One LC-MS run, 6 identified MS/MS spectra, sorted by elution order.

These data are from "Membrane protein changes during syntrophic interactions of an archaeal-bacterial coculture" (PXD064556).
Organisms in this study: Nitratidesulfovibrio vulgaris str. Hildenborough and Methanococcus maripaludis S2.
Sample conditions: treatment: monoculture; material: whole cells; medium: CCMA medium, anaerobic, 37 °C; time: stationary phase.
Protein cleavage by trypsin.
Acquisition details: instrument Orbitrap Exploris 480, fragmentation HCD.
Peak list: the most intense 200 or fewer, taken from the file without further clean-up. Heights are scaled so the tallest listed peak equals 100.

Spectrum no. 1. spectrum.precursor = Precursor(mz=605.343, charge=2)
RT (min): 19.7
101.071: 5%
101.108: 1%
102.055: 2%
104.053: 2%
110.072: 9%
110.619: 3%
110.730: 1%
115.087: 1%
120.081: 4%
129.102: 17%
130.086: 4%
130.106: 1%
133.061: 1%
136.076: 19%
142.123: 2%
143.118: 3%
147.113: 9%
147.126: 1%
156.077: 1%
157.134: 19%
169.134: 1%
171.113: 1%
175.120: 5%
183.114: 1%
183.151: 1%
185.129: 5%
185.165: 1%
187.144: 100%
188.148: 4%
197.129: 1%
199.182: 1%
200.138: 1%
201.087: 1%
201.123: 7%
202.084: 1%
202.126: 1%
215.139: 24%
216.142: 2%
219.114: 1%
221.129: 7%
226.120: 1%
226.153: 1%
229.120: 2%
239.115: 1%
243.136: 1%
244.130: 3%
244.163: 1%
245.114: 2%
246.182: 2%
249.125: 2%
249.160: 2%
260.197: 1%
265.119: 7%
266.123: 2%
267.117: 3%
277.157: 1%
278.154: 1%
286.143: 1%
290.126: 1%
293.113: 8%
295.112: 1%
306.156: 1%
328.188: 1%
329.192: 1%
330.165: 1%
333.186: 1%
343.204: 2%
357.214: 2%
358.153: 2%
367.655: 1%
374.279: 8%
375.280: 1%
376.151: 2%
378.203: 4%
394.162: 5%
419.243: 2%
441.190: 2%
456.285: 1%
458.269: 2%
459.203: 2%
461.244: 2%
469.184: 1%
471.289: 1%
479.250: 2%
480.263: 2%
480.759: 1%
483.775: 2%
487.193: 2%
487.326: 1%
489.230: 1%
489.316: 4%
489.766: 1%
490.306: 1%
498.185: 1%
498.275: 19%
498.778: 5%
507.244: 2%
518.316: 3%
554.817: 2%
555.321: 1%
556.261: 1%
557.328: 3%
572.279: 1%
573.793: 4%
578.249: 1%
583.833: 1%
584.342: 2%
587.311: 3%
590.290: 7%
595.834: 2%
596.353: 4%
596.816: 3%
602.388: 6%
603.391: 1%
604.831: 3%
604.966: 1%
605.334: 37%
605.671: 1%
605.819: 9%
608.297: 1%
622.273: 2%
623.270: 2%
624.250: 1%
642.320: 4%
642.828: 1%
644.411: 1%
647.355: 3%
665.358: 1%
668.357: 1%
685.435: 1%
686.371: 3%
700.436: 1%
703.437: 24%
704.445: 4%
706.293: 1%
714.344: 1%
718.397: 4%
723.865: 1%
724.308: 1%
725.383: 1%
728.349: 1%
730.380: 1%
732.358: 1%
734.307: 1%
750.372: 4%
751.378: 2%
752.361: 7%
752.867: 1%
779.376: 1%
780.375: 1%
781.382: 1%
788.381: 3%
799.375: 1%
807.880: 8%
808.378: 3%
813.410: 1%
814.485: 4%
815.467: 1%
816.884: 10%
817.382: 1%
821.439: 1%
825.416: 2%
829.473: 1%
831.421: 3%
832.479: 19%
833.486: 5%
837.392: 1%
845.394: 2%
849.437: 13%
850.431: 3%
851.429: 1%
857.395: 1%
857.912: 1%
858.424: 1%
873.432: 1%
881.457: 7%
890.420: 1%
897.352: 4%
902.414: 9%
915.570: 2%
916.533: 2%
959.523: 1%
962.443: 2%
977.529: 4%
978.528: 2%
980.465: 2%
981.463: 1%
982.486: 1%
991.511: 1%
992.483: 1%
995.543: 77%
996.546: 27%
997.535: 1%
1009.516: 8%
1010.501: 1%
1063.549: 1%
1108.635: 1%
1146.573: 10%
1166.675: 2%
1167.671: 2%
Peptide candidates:
* TIYETIDKVK, 0.99
Mods: none
Monoisotopic mass: 1208.6653 Da
Share of listed intensity explained: 54%
Fragment matches:
101.108 imm K
102.055 imm E
129.102 y1-H2O
130.086 y1-NH3
130.106 y1-H2O 13C
136.076 imm Y
147.113 y1
187.144 a2
188.148 a2 13C
197.129 b2-H2O
201.123 internal-ID-CO
202.126 internal-ID-CO 13C
215.139 b2
216.142 b2 13C
229.120 internal-ID
244.130 internal-DK
246.182 y2
249.160 internal-IY-CO
265.119 internal-YE-CO
266.123 internal-YE-CO 13C
277.157 internal-IY
293.113 internal-YE
330.165 internal-TID
357.214 internal-IDK
374.279 y3
375.280 y3 13C
376.151 internal-YET-H2O
378.203 b3
394.162 internal-YET
456.285 internal-IDKV
471.289 y4-H2O
479.250 a4
489.230 b4-H2O
489.766 y8-NH3^2
498.275 y8^2
498.778 y8^2 13C
507.244 b4
554.817 y9^2
555.321 y9^2 13C
602.388 y5
603.391 y5 13C
608.297 b5
703.437 y6
704.445 y6 13C
832.479 y7
833.486 y7 13C
977.529 y8-H2O
978.528 y8-H2O 13C
995.543 y8
996.546 y8 13C
1108.635 y9
Probable co-eluting peptide: AIEGYHHQYAEVIMR/3 at m/z 606.30, with y1 175.120, b2 185.129, y3 419.243, y4 518.316, y5 647.355, y6 718.397, b7 808.378, y7 881.457, y8 1009.516, y9 1146.573

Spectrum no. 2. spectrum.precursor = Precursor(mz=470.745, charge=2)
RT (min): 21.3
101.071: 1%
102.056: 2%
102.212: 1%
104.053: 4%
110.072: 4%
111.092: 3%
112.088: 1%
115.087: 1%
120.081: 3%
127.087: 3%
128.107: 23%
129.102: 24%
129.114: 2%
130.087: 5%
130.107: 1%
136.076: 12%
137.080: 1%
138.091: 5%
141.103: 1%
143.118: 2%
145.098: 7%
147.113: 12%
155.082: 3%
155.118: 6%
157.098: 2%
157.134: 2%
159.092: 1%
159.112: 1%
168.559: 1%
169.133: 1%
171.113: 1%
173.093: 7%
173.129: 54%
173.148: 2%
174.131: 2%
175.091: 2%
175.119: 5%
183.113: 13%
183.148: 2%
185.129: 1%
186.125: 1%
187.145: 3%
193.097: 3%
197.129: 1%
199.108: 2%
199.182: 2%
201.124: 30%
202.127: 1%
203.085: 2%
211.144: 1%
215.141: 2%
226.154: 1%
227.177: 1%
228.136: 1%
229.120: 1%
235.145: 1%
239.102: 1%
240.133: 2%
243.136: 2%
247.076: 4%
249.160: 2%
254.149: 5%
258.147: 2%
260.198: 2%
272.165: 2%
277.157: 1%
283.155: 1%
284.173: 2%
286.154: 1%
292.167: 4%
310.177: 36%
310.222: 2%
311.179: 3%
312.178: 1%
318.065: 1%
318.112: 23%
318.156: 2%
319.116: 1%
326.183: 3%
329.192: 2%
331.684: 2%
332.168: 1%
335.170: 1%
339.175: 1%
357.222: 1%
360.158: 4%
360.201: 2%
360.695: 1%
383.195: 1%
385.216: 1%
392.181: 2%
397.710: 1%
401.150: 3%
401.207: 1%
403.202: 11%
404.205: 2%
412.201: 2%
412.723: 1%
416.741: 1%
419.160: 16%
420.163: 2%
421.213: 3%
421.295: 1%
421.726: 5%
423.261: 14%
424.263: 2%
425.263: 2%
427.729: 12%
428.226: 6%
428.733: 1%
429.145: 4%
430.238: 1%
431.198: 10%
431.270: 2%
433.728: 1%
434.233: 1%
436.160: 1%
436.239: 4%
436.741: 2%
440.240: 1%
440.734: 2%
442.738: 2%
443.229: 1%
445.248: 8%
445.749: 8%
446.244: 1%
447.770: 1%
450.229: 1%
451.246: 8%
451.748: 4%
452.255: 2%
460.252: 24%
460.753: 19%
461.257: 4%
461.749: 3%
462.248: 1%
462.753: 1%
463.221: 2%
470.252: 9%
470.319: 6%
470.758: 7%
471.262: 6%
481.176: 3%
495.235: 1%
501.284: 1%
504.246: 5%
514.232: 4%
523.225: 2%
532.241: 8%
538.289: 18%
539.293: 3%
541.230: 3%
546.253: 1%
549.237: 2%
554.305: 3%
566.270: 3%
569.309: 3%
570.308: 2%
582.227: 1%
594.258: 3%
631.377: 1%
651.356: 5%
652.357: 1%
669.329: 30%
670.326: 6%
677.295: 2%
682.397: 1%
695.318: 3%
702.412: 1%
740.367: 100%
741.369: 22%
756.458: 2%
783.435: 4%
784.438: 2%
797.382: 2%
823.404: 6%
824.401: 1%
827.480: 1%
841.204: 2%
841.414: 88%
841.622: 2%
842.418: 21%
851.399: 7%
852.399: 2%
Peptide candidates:
* VTAMDIYK, 0.99
Mods: none
Monoisotopic mass: 939.4736 Da
Share of listed intensity explained: 61%
Fragment matches:
104.053 imm M
129.102 y1-H2O
130.087 y1-NH3
130.107 y1-H2O 13C
136.076 imm Y
137.080 imm Y 13C
145.098 internal-TA-CO
147.113 y1
155.082 internal-TA-H2O
173.093 internal-TA
173.129 a2
174.131 a2 13C
175.091 internal-AM-CO
183.113 b2-H2O
201.124 b2
202.127 b2 13C
203.085 internal-AM
229.120 internal-DI
247.076 internal-MD
249.160 internal-IY-CO
254.149 b3-H2O
277.157 internal-IY
292.167 y2-H2O
310.177 y2
311.179 y2 13C
318.112 internal-AMD
319.116 internal-AMD 13C
335.170 y5^2
360.158 internal-MDI
392.181 internal-DIY
403.202 b4
404.205 b4 13C
419.160 internal-TAMD
420.163 internal-TAMD 13C
421.213 y7^2
423.261 y3
424.263 y3 13C
431.198 internal-AMDI
523.225 internal-MDIY
538.289 y4
539.293 y4 13C
669.329 y5
740.367 y6
741.369 y6 13C
823.404 y7-H2O
824.401 y7-H2O 13C
841.414 y7
842.418 y7 13C

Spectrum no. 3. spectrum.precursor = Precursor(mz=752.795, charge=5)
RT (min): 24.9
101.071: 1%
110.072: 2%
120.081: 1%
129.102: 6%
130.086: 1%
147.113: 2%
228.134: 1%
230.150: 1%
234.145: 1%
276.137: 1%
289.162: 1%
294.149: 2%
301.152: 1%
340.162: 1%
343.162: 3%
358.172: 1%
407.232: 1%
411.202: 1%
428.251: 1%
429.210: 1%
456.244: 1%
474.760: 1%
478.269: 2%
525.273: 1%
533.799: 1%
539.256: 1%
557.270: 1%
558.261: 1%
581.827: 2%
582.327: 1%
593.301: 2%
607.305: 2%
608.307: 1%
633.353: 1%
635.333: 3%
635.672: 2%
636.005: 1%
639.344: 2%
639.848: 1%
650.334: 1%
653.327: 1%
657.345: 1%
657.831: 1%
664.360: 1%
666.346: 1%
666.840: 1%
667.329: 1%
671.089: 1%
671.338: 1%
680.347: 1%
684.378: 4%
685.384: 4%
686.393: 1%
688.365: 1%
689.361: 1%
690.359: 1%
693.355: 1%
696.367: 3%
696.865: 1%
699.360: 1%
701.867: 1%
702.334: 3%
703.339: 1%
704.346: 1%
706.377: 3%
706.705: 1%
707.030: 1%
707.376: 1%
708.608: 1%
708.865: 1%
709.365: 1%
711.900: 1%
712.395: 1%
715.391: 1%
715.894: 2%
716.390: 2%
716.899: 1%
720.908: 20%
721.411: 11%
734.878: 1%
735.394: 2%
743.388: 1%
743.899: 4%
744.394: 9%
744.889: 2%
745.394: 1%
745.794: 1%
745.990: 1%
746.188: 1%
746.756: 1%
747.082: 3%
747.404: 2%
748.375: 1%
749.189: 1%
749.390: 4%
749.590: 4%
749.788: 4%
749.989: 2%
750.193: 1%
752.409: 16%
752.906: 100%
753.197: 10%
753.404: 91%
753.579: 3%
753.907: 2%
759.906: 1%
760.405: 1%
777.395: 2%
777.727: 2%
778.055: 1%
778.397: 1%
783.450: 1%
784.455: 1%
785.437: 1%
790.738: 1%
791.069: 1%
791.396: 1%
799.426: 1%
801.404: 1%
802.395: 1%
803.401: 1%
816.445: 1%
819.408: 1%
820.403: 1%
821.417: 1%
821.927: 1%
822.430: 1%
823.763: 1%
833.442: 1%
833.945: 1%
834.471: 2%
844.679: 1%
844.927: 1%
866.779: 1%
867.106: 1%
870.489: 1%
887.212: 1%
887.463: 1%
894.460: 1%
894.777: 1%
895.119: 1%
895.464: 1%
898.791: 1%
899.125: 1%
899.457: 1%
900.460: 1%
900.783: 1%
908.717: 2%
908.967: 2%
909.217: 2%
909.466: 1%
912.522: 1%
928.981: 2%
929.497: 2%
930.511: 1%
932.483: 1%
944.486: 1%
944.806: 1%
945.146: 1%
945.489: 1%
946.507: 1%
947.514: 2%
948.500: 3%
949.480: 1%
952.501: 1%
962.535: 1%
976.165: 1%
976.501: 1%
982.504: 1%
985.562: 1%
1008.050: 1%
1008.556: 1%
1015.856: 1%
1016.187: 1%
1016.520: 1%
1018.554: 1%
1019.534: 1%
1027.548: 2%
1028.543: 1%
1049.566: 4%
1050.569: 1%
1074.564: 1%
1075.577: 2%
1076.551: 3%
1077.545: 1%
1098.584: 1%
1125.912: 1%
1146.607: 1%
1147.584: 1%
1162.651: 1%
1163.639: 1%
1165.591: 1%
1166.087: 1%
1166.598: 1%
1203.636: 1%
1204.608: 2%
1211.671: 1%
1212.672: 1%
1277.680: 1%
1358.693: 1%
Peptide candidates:
* KSGLTEVTIHGGIHPDVDTHFQVETINKVNSATSK, 0.90
Mods: none
Monoisotopic mass: 3758.9228 Da
Share of listed intensity explained: 19%
Fragment matches:
101.071 imm Q
110.072 imm H
120.081 imm F
129.102 y1-H2O
130.086 y1-NH3
147.113 y1
234.145 y2
301.152 internal-VNS
474.760 y9^2
533.799 b10^2
581.827 y11^2
582.327 y11^2 13C
607.305 y6
608.307 y6 13C
635.333 y17^3
635.672 y17^3 13C
636.005 y17^3 13C2
653.327 b19^3
688.365 y7-H2O
689.361 y7-NH3
690.359 y7-NH3 13C
706.377 y7
707.376 y7 13C
715.391 b7
715.894 b14^2
716.390 b14^2 13C
749.189 prec-H2O^5
749.390 prec-NH3^5
749.590 prec-NH3^5 13C
749.788 prec-NH3^5 13C2
749.989 prec-NH3^5 13C3
759.906 y14^2
760.405 y14^2 13C
777.395 y21^3
777.727 y21^3 13C
778.055 y21^3 13C2
790.738 b22^3
791.069 b22^3 13C
799.426 b8-NH3
816.445 b8
821.927 b16^2
822.430 b16^2 13C
823.763 b23^3
833.442 y15^2
833.945 y15^2 13C
834.471 y8
866.779 b24^3
867.106 b24^3 13C
898.791 y25^3
899.125 y25^3 13C
899.457 y25^3 13C2
900.460 b25^3
912.522 b9-NH3
928.981 b18^2
944.486 y26^3
948.500 y9
952.501 y17^2
976.165 b27^3
976.501 b27^3 13C
1015.856 y28^3
1016.187 y28^3 13C
1016.520 y28^3 13C2
1049.566 b10-NH3
1050.569 b10-NH3 13C
1162.651 y11
1165.591 y21^2
1166.087 y21^2 13C
1166.598 y21^2 13C2
Probable co-eluting peptide: INDLSQKLDALM[Oxidation]K/2 at m/z 752.91, with b2 228.134, y2 294.149, b3 343.162, y3 407.232, b4 456.244, y4 478.269, y5 593.301, b6 671.338, y8 962.535, b9 1027.548, b10 1098.584, b11 1211.671, y11 1277.680

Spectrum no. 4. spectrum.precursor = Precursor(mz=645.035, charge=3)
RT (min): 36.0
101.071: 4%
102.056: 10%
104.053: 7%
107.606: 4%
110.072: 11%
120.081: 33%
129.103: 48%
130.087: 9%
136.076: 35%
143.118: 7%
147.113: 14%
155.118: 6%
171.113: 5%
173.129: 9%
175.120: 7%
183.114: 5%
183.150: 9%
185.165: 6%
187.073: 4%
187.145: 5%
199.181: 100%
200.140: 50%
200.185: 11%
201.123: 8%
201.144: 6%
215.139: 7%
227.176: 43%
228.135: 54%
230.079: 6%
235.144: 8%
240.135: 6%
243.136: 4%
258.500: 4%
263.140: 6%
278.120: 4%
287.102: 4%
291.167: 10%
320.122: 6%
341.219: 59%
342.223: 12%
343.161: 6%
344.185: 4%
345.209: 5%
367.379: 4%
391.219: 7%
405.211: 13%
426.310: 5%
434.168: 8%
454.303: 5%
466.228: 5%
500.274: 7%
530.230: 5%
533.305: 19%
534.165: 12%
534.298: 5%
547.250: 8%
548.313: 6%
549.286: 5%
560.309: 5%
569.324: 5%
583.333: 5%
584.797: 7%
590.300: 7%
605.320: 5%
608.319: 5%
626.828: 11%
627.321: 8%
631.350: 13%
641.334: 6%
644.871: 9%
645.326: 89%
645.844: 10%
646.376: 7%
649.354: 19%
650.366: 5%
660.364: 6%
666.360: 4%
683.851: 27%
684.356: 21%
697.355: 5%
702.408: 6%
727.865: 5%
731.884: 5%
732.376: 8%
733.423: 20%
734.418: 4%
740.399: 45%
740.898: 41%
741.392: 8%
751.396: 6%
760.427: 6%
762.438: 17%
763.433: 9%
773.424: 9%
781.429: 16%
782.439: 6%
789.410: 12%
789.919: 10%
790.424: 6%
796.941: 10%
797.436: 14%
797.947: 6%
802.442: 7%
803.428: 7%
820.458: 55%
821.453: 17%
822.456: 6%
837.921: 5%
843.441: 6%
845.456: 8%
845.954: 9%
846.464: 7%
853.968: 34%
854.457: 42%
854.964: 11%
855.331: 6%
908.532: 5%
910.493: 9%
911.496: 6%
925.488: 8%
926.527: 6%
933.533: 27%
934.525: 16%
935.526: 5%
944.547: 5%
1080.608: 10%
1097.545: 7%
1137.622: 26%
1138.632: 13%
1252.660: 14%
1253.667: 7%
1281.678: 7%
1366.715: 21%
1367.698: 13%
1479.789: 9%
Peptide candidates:
* IINILNDGFISSIKNGSK, 0.99
Mods: none
Monoisotopic mass: 1932.0680 Da
Share of listed intensity explained: 57%
Fragment matches:
120.081 imm F
129.103 y1-H2O
130.087 y1-NH3
147.113 y1
173.129 internal-IS-CO
183.114 internal-IS-H2O
199.181 a2
200.140 internal-IN-CO
200.185 a2 13C
201.123 internal-IS
201.144 internal-IN-CO 13C
227.176 b2
228.135 internal-IN
230.079 internal-ND
287.102 internal-NDG
291.167 y3
341.219 b3
342.223 b3 13C
343.161 internal-LND
405.211 y4
426.310 a4
434.168 internal-NDGF
454.303 b4
533.305 y5
560.309 y11-H2O^2
569.324 y11^2
626.828 y12^2
683.851 y13^2
684.356 y13^2 13C
731.884 y14-NH3^2
733.423 y7
740.399 y14^2
740.898 y14^2 13C
796.941 y15^2
797.436 y15^2 13C
802.442 y8-H2O
803.428 y8-NH3
820.458 y8
845.456 y16-NH3^2
845.954 y16-NH3^2 13C
853.968 y16^2
910.493 y17^2
933.533 y9
1080.608 y10
1137.622 y11
1138.632 y11 13C
1252.660 y12
1253.667 y12 13C
1366.715 y13
1479.789 y14

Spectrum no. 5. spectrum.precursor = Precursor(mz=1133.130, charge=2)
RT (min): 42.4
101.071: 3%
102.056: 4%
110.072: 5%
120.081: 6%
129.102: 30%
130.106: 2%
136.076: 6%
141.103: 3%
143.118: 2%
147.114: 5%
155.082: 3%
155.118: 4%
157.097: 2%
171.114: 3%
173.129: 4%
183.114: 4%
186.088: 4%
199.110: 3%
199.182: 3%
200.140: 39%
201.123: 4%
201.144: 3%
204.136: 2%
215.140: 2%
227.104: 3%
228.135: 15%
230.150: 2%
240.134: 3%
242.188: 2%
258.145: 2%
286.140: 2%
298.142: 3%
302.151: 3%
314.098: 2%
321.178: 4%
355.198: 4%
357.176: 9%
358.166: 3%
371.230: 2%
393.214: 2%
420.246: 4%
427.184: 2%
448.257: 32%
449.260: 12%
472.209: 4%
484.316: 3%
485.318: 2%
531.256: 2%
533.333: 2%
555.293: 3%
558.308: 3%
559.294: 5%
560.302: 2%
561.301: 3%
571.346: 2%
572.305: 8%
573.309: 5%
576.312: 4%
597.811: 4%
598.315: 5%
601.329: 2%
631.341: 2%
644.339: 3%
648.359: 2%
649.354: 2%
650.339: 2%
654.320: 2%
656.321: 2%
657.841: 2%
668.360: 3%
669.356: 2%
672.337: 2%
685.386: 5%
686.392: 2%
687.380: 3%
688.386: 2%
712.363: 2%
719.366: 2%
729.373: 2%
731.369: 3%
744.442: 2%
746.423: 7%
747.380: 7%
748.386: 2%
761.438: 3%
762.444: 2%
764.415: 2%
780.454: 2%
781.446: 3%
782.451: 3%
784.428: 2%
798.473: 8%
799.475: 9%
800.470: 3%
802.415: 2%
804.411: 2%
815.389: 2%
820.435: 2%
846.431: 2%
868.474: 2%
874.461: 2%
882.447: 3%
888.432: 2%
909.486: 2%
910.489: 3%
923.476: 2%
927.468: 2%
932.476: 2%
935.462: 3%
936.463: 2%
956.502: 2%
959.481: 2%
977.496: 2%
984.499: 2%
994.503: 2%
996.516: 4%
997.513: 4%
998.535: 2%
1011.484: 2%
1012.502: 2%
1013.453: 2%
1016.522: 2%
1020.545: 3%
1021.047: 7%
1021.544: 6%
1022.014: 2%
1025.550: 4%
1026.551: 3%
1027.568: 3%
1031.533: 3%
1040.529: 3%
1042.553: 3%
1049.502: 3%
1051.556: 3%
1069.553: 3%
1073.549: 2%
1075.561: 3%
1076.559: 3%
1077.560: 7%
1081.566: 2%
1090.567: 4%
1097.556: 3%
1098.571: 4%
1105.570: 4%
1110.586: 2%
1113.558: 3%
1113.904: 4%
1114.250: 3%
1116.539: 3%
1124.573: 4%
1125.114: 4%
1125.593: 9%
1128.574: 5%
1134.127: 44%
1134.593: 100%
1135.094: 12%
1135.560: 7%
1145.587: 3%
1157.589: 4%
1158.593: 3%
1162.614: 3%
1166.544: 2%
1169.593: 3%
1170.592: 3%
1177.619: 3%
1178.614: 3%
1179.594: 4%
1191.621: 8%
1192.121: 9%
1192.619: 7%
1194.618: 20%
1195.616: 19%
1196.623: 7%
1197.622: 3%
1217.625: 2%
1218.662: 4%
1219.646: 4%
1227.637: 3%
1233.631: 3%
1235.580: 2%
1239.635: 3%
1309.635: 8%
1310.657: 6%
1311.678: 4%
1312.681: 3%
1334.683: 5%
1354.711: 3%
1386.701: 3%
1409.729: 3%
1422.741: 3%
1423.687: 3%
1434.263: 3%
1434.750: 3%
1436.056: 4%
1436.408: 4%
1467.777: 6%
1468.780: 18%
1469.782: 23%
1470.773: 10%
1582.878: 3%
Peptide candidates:
* ILKESNLPTLMYTLDIVSSK, 0.90
Mods: none
Monoisotopic mass: 2264.2338 Da
Share of listed intensity explained: 12%
Fragment matches:
102.056 imm E
129.102 y1-H2O
130.106 y1-H2O 13C
136.076 imm Y
147.114 y1
199.182 a2
321.178 y3
420.246 y4
484.316 b4
485.318 b4 13C
533.333 y5
571.346 b5
631.341 y6-NH3
648.359 y6
668.360 b6-NH3
685.386 b6
686.392 b6 13C
761.438 y7
762.444 y7 13C
780.454 b7-H2O
781.446 b7-NH3
798.473 b7
1025.550 y9
1026.551 y9 13C
1051.556 b19-NH3^2
1467.777 y13
Probable co-eluting peptide: NLEDSIYTKLHFLDGYGLEKISLEKESVDPTSYGIQPGFK/4 at m/z 1133.59, with b2 228.135, b3 357.176, y4 448.257, y5 576.312, y7 746.423, y8 909.486, y9 996.516, b10 1177.619, y11 1194.618

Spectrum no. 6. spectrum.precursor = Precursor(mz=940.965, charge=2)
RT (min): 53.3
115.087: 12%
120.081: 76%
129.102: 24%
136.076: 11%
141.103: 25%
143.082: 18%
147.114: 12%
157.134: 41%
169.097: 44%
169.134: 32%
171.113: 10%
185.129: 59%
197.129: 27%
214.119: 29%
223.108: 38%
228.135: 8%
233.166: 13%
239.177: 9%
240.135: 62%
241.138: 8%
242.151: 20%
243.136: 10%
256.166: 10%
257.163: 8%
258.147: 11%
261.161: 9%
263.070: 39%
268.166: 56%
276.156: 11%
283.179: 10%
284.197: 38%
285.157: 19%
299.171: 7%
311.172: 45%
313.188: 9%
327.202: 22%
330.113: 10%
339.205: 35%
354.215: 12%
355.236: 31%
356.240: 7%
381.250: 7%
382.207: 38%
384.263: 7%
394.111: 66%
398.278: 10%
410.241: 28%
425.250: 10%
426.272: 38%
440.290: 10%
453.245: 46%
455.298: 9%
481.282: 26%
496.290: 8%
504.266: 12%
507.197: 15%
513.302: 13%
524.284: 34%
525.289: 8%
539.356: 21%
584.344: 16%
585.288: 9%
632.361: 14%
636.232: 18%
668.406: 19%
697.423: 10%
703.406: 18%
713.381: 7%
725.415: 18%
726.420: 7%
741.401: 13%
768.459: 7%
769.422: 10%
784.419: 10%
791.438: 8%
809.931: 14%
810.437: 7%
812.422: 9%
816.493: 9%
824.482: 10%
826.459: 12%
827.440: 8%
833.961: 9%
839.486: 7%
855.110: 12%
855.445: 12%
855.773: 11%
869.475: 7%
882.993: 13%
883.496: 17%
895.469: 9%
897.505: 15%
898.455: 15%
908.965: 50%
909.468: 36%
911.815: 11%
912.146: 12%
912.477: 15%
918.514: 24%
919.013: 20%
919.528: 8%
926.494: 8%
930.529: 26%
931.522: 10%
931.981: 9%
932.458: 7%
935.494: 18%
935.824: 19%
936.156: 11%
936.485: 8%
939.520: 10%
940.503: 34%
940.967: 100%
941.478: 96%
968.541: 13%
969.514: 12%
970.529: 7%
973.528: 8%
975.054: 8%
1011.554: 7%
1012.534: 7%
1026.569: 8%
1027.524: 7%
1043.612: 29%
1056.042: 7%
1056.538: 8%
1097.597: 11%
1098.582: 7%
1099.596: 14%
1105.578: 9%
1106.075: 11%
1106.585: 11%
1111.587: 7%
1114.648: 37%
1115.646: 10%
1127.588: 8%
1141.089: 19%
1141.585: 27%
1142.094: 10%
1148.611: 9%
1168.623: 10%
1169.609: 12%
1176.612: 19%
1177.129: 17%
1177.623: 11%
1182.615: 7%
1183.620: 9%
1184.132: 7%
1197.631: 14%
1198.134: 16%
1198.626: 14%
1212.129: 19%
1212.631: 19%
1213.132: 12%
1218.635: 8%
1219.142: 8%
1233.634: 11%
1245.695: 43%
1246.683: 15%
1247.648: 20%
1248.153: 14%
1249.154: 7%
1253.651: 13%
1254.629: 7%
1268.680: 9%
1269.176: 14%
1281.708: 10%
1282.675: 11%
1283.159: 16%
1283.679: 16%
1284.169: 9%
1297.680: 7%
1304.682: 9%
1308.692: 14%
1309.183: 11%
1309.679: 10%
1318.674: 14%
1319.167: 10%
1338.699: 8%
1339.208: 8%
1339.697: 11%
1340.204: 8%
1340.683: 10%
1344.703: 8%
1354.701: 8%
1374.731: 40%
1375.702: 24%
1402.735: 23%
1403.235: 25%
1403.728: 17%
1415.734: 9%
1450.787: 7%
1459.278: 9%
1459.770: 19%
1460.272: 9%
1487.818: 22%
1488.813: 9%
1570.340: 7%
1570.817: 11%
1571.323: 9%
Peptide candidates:
* M[Oxidation]DMLEMALNIAKDIEK, 0.99
Mods: oxidation on M1
Monoisotopic mass: 1879.9093 Da
Share of listed intensity explained: 21%
Fragment matches:
129.102 y1-H2O
147.114 y1
258.147 y2-H2O
263.070 b2
276.156 y2
330.113 b3-CH4SO
394.111 b3
504.266 y4
507.197 b4
513.302 y9-H2O^2
632.361 y5
636.232 b5
703.406 y6
809.931 y14^2
810.437 y14^2 13C
816.493 y7
908.965 prec-CH4SO^2
909.468 prec-CH4SO^2 13C
930.529 y8
932.458 prec-NH3^2
940.967 prec^2
1043.612 y9
1114.648 y10
1115.646 y10 13C
1245.695 y11
1374.731 y12
1487.818 y13
1488.813 y13 13C